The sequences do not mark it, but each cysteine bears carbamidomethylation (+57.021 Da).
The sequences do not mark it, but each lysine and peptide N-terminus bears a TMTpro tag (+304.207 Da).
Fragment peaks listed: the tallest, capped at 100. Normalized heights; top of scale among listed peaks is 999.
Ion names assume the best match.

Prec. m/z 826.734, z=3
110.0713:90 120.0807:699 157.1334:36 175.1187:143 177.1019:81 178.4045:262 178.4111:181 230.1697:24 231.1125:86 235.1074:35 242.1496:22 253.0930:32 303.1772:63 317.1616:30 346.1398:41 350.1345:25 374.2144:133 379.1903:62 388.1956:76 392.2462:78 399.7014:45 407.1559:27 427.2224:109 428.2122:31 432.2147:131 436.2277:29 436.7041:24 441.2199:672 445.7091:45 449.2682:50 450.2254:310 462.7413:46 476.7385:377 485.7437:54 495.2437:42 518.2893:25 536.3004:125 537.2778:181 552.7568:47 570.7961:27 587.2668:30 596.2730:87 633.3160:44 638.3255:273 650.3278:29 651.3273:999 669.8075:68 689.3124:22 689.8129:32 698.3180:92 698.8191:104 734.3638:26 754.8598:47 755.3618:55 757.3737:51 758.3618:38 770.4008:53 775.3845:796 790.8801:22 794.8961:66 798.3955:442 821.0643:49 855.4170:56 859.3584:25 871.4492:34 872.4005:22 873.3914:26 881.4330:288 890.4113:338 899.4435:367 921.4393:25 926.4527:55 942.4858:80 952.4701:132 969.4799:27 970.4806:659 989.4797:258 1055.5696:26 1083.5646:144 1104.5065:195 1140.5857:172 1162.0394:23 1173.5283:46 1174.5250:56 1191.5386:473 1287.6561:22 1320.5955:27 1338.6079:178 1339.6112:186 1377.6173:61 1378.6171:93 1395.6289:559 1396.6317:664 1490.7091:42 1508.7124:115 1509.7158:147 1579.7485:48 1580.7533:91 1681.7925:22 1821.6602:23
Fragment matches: y1 +R = 175.12, y2 +Q = 303.18, y3 +A = 374.21, y4 +Y = 537.28, y5 +T = 638.33, y6 +H = 775.38, y6++ = 388.20, y7 +D = 890.41, y7++ = 445.71, y8 +V = 989.48, y8++ = 495.24, y9 +D = 1104.51, y9++ = 552.76, y10 +S = 1191.54, y10++ = 596.27, y11 +F = 1338.61, y11++ = 669.81, y12 +G = 1395.63, y12++ = 698.32, y13 +L = 1508.71, y13++ = 754.86, y14 +A = 1579.75, b1 +S = 392.25, b2 +G = 449.27, b3 +S = 536.30, b4 +D = 651.33, b5 +F = 798.40, b6 +T = 899.44, b7 +A = 970.48, b8 +L = 1083.56, b9 +G = 1140.59, b10 +F = 1287.66, y6-H2O = 757.37, y6-NH3 = 758.36, y6-H2O++ = 379.19, y7-H2O = 872.40, y7-NH3 = 873.39, y7-H2O++ = 436.70, y10-H2O = 1173.53, y10-H2O++ = 587.27, y11-H2O = 1320.60, y12-H2O = 1377.62, y12-H2O++ = 689.31, y13-H2O = 1490.71, b3-H2O = 518.29, b4-H2O = 633.32, b6-H2O = 881.43, b7-H2O = 952.47, a5 = 770.40, a6 = 871.45, a7 = 942.49, a8 = 1055.57, parent-NH3+++ = 821.06, internal FS = 235.11, internal ALG = 242.15, internal DH = 253.09, internal SDF = 350.13, internal GSDF = 407.16, Imm-H = 110.07, Imm-F = 120.08, y12-H2O++ 13C = 689.81, y12++ 13C = 698.82, y13++ 13C = 755.36, y10-H2O 13C = 1174.53, y11 13C = 1339.61, y12-H2O 13C = 1378.62, y12 13C = 1396.63, y13 13C = 1509.72, y14 13C = 1580.75
Proposed peptide: SGSDFTALGFSDVDHTYAQR [very strong, 99%]
Molecular formula: C102[13C]7H161N27[15N]2O37 | Theoretical neutral mass: 2477.1784 Da | Matched intensity: 79% | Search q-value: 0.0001 | Protein: Muskelin (MKLN1, Q9UL63) | Protein's organism: Homo sapiens | Precursor neutral mass: 2477.180 Da | Order taken from the database: none

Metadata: Source species: Homo sapiens. The proteins underwent trypsin digestion. Peptides were fragmented with HCD and the spectra were recorded on Orbitrap Fusion Lumos.